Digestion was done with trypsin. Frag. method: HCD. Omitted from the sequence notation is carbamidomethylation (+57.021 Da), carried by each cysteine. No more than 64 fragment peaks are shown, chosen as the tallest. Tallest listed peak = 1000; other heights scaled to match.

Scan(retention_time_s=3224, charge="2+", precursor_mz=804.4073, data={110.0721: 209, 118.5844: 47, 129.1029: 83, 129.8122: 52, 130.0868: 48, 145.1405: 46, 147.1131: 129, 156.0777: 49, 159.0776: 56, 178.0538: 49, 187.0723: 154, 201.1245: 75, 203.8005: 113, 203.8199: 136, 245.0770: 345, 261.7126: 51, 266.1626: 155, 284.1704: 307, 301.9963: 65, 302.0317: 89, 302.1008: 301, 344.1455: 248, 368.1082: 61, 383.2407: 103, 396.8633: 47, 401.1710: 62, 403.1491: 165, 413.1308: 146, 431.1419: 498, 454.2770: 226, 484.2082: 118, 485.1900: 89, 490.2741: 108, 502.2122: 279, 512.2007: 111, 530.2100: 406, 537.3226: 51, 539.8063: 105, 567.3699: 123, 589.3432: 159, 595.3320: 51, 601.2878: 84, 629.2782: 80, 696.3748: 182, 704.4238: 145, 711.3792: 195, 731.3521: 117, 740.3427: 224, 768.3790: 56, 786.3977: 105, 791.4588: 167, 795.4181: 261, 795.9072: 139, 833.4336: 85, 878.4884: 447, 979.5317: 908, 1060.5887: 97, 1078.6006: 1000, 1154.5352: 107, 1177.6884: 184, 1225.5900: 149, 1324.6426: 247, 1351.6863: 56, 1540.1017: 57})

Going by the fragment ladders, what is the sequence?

Neutral precursor mass: 1606.800 Da, from m/z 804.4073 at charge 2+.

The y ions, taken from the C-terminus, build up from water plus a proton (19.018):
y1 147.1131: +128.0953 = K
y2 284.1704: +137.0573 = H
y3 383.2407: +99.0703 = V
y4 454.2770: +71.0363 = A
y5 567.3699: +113.0929 = L/I
y6 704.4238: +137.0539 = H
y7 791.4588: +87.0350 = S
y8 878.4884: +87.0296 = S
y9 979.5317: +101.0433 = T
y10 1078.6006: +99.0689 = V
y11 1177.6884: +99.0878 = V
End of the y ladder to MH+: 430.12 = unidentified residues

Stepping through the b ions from the N-terminus, beginning from a proton (1.007):
b(n) 187.0723: +186.0650 = maybe W, or A + D, or E + G; order not shown
b(n) 302.1008: +115.0285 = D
b(n) 431.1419: +129.0411 = E
b(n) 530.2100: +99.0681 = V
b(n) 629.2782: +99.0682 = V
b(n) 1154.5352: +525.2570 = unidentified residues
b(n) 1225.5900: +71.0548 = A
b(n) 1324.6426: +99.0526 = V
Taking water and the last b ion from MH+ leaves 265.15 = maybe H + K; order not shown

Together the steps give <186.0650>DEVVTSSHLAVHK, with each open stretch written as its mass. Mass does not tell L from I, so L stands for either.

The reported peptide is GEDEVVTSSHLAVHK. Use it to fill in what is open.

Gap 186.0650 -> GE (186.064)
The peptide's calculated mass is 1606.795 Da.

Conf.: secure
Explained peaks: y1 147.11, y2 284.17, y3 383.24, y4 454.28, y5 567.37, y6 704.42, y7 791.46, y8 878.49, y9 979.53, y9 2+ 490.27, y10 1078.60, y10 2+ 539.81, y11 1177.69, y11 2+ 589.34, y13 2+ 711.38, b2 187.07, b3 302.10, b4 431.14, b5 530.21, b6 629.28, b11 1154.54, b12 1225.59, b13 1324.64, b14 2+ 731.35, y1-H2O 129.10, y1-NH3 130.09, y2-H2O 266.16, y10-H2O 1060.59, b4-H2O 413.13, b5-H2O 512.20, a2 159.08, a4 403.15, a6 601.29, prec-NH3 2+ 795.91, internal VT 201.12, internal ED 245.08, internal DEV 344.15, Imm-H 110.07